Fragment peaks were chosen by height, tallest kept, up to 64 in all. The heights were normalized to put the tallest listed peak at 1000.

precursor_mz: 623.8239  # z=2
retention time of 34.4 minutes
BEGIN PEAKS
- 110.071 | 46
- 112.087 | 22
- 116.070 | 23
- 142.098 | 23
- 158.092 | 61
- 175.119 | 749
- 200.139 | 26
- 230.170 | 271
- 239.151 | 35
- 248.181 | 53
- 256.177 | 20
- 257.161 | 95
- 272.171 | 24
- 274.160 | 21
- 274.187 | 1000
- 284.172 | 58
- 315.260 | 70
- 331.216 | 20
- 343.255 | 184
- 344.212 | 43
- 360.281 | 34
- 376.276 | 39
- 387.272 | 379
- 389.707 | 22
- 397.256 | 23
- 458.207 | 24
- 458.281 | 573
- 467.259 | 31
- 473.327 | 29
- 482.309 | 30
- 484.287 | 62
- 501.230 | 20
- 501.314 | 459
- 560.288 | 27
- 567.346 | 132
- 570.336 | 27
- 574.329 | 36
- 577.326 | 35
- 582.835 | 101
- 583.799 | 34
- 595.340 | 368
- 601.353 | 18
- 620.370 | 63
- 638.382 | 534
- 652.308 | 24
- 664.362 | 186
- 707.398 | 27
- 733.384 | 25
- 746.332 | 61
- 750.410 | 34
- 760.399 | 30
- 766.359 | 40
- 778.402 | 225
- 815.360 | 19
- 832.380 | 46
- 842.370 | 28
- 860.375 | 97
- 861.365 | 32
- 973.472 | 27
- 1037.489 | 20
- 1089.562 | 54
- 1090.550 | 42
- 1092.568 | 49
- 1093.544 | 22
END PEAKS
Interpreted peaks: y1 at 175.119, y2 at 274.187, y3 at 387.272, y4 at 501.314, y5 at 652.308, b1 at 343.255, b2 at 458.281, b3 at 595.340, b4 at 746.332, b5 at 860.375, y1-NH3 at 158.092, y2-H2O at 256.177, y2-NH3 at 257.161, y4-NH3 at 484.287, b3-H2O at 577.326, b5-H2O at 842.370, a1 at 315.260, a3 at 567.346, a5 at 832.380, Imm-H at 110.071, Imm-R-NH3 at 112.087, cleaved tag at 230.170
Proposed sequence: [+229.1629]-LDHC[+47.9847]NIVR
Est. probability: 0.90
Close rivals: none in contention
Mods: a TMT 6/10/11-plex tag on the N-terminus and trioxidation on C4
Chemical formula: C48[13C]4H88N15[15N]O17S
Monoisotopic mass: 1245.6339 Da
Matched intensity: 68%
Bond coverage: 7 of 7
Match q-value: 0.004
Observed mass: 1245.633 Da

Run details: The study covers Homo sapiens and Mus musculus. Recorded for this sample: method: TMT isobaric labelling, high pH reversed-phase fractionation, nanoLC-MS/MS DDA; fraction: fraction 7. Digestion enzyme: trypsin. Precursors were fragmented using HCD.